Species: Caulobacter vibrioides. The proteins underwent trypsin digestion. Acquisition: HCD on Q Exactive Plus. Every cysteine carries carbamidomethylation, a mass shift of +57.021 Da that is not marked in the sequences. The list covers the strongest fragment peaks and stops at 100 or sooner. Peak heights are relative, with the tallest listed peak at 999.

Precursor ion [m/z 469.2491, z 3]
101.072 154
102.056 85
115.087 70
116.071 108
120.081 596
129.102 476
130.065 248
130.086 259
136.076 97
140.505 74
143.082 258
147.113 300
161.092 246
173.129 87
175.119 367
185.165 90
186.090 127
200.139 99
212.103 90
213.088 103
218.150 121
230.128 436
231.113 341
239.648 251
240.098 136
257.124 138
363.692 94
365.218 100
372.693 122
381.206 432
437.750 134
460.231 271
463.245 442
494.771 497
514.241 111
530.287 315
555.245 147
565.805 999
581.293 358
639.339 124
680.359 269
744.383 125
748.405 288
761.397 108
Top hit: QFAANLPADRFR (0.99)
Modified residues: none
Elemental formula: C63H96N20O17
Calculated mass: 1404.7262 Da
Error: -0.5 ppm
Species: Caulobacter vibrioides
Order taken from the database: P7-D9, R10-F11
Identified fragments: 175.119: y1 | 239.648: y3++ | 761.397: y6 | 381.206: y6++ | 437.750: y7++ | 494.771: y8++ | 530.287: y9++ | 565.805: y10++ | 639.339: y11++ | 744.383: y6-NH3 | 372.693: y6-NH3++ | 514.241: b5-H2O | 101.072: a1 | 463.245: precursor-H2O+++ | 115.087: AA-CO internal | 143.082: AA internal | 257.124: AAN internal | 120.081: imm(F)